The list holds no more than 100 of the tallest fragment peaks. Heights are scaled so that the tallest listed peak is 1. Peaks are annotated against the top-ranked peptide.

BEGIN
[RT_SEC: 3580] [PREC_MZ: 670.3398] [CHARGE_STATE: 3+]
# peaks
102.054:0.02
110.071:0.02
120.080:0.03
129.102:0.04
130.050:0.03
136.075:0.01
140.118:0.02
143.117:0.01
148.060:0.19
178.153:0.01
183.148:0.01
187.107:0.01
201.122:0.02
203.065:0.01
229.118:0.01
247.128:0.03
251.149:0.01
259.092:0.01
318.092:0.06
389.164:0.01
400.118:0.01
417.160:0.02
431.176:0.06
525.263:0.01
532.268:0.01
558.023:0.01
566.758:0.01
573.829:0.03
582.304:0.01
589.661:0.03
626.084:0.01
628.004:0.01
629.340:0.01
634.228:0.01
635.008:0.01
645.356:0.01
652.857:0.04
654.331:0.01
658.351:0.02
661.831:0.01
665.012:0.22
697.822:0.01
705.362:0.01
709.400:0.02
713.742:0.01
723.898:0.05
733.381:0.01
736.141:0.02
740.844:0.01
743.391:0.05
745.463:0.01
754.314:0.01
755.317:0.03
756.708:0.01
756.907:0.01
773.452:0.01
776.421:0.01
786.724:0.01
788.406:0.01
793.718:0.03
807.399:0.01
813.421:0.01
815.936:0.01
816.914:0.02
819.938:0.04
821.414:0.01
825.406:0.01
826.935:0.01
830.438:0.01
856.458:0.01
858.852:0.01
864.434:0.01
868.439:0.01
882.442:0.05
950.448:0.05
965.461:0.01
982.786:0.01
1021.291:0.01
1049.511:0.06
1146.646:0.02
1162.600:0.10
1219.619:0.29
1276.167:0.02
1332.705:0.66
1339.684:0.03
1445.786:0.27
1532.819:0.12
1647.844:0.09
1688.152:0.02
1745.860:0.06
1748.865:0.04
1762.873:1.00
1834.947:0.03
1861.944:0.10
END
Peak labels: 148.06 is y1, 247.13 is y2, 950.45 is b8, 1049.51 is b9, 525.26 is b9(2+), 1162.60 is b10, 1219.62 is b11, 1332.71 is b12, 1445.79 is b13, 1532.82 is b14, 1647.84 is b15, 1762.87 is b16, 1861.94 is b17, 130.05 is y1-H2O, 229.12 is y2-H2O, 882.44 is y16-NH3(2+), 1745.86 is b16-NH3, 201.12 is int(LS), 203.07 is int(SD), 318.09 is int(SDD), 417.16 is int(SDDV), 431.18 is int(LSDD), 102.05 is immonium E, 110.07 is immonium H
Best match: MPNKHNVEVLGILSDDVE 99%
Modifications: none
Chemical formula: C86H141N23O30S
Mass error: +2.0 ppm
Matched intensity: 70%
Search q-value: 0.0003
Protein: GSPT1 protein (GSPT1, A7YWL9)
Residues: 473-490
Organism: Bos taurus
Precursor neutral mass: 2007.998 Da
Order not shown by the fragments: M1-E8

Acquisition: The specimen is from Bos taurus. The peptides were analyzed without enzymatic digestion.